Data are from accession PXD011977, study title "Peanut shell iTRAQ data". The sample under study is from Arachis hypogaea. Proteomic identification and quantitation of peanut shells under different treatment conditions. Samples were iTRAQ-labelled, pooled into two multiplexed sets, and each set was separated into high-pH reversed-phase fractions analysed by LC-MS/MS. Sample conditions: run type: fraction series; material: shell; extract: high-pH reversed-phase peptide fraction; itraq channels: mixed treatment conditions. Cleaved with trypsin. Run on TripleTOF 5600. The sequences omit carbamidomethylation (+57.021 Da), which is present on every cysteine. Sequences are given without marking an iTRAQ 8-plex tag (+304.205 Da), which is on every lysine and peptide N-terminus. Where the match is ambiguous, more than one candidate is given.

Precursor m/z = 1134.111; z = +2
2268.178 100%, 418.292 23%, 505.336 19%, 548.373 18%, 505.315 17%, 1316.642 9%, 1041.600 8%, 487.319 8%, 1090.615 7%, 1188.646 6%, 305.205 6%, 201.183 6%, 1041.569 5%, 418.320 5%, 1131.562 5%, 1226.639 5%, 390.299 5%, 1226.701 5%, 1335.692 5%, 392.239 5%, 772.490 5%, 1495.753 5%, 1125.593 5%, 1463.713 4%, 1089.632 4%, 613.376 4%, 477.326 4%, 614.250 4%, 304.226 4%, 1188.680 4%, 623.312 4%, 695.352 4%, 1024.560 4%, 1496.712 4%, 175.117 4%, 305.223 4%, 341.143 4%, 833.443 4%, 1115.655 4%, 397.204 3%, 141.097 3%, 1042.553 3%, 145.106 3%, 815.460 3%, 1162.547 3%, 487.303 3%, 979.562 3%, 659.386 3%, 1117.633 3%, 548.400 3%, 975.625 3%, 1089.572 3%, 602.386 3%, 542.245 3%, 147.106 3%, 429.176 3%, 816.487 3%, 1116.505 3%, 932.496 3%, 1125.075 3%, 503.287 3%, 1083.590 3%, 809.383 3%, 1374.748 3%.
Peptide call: LSPGLCFFPENVVSQIR - 99%
Mods: only the fixed ones
Formula: C96[13C]7H163N26[15N]O28S
Intensity explained: 28%
Cleavages seen: 10 of 16
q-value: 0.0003
Precursor neutral mass: 2266.207 Da
Explained peaks:
2268.178 100% = unassigned, 418.292 23% = b1, 505.336 19% = b2, 548.373 18% = unassigned, 505.315 17% = unassigned, 1316.642 9% = unassigned, 1041.600 8% = unassigned, 487.319 8% = b2-H2O, 1090.615 7% = unassigned, 1188.646 6% = y10, 305.205 6% = unassigned, 201.183 6% = unassigned, 1041.569 5% = y9, 418.320 5% = unassigned, 1131.562 5% = unassigned, 1226.639 5% = b8, 390.299 5% = a1, 1226.701 5% = unassigned, 1335.692 5% = y11, 392.239 5% = unassigned, 772.490 5% = b5, 1495.753 5% = y12, 1125.593 5% = prec-NH3 2+, 1463.713 4% = unassigned, 1089.632 4% = unassigned, 613.376 4% = unassigned, 477.326 4% = a2, 614.250 4% = unassigned, 304.226 4% = unassigned, 1188.680 4% = unassigned, 623.312 4% = unassigned, 695.352 4% = unassigned, 1024.560 4% = y9-NH3, 1496.712 4% = unassigned, 175.117 4% = y1, 305.223 4% = unassigned, 341.143 4% = PEN internal, 833.443 4% = unassigned, 1115.655 4% = unassigned, 397.204 3% = unassigned, 141.097 3% = unassigned, 1042.553 3% = unassigned, 145.106 3% = unassigned, 815.460 3% = y7, 1162.547 3% = unassigned, 487.303 3% = unassigned, 979.562 3% = unassigned, 659.386 3% = unassigned, 1117.633 3% = unassigned, 548.400 3% = unassigned, 975.625 3% = unassigned, 1089.572 3% = unassigned, 602.386 3% = b3, 542.245 3% = unassigned, 147.106 3% = unassigned, 429.176 3% = unassigned, 816.487 3% = unassigned, 1116.505 3% = unassigned, 932.496 3% = b6, 1125.075 3% = unassigned, 503.287 3% = y4, 1083.590 3% = unassigned, 809.383 3% = unassigned, 1374.748 3% = unassigned.